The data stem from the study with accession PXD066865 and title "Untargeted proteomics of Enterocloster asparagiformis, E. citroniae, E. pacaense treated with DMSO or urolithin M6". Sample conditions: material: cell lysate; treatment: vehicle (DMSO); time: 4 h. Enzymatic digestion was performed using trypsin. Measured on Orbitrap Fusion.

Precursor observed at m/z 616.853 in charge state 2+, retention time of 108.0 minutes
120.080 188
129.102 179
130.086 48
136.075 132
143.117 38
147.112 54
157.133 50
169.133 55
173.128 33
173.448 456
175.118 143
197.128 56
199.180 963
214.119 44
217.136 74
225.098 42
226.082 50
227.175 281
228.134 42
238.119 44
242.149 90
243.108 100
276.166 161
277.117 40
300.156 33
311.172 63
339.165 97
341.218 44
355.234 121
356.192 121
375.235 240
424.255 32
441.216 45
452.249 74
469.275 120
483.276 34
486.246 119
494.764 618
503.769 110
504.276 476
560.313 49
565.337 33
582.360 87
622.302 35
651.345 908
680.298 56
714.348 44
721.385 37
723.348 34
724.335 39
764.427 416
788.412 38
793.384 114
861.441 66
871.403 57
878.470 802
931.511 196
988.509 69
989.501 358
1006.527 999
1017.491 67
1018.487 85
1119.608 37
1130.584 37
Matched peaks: 120.08 (imm F), 175.12 (y1), 199.18 (a2), 227.18 (b2), 228.13 (NL internal), 242.15 (IQ internal), 243.11 (QN internal), 276.17 (y2), 277.12 (FE internal), 355.23 (b3), 356.19 (IQN internal), 375.24 (y3), 452.25 (b4-NH3), 469.28 (b4), 494.76 (y8-H2O++), 503.77 (y8++), 504.28 (y4), 560.31 (y9++), 565.34 (b5-NH3), 582.36 (b5), 651.35 (y5), 764.43 (y6), 861.44 (y7-NH3), 878.47 (y7), 988.51 (y8-H2O), 989.50 (y8-NH3), 1006.53 (y8), 1119.61 (y9)
Best match: LIQNLFEVTR (prob. 99%)
PTMs: none; Molecular formula: C56H93N15O16; Calculated monoisotopic mass: 1231.6925 Da; Matched intensity: 74%; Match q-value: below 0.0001; Organism: [Clostridium] asparagiforme